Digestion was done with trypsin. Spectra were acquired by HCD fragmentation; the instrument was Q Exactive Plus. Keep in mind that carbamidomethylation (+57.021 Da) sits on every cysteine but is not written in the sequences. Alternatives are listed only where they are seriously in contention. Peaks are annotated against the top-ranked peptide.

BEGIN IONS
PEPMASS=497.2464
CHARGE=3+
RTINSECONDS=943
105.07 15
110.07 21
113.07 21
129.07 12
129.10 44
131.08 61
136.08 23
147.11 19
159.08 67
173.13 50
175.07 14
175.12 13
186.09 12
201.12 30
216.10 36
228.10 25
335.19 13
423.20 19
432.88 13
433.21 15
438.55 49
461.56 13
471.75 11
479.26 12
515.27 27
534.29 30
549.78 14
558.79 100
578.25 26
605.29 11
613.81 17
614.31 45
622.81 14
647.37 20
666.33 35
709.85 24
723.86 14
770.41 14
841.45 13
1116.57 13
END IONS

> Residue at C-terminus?
Lysine, written K.

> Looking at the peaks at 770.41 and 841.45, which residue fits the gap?
The gap is 71.04, which matches alanine (A), residue mass 71.04.

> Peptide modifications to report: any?
No.

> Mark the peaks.
147.11 → y1 +K
131.08 → y2++ +N
335.19 → y6++
770.41 → y7 +T
841.45 → y8 +A
471.75 → y9++ +T
515.27 → y10++ +S
1116.57 → y11 +S
558.79 → y11++
622.81 → y12++ +Q
666.33 → y13++ +S
709.85 → y14++ +S
159.08 → b2 +AS
129.10 → y1-H2O
549.78 → y11-H2O++
613.81 → y12-H2O++
614.31 → y12-NH3++
228.10 → b3-H2O
175.07 → int. SS
216.10 → int. SQ
110.07 → H immonium

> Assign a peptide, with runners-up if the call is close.
* ASSQSSTATHSALNK (prob. 0.99)

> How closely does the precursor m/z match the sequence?
Taking 497.2462 as the calculated m/z, the error equals +0.3 ppm.

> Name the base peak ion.
That's y11++ at m/z 558.79, in other words the last 11 residues (SSTATHSALNK), charge 2+.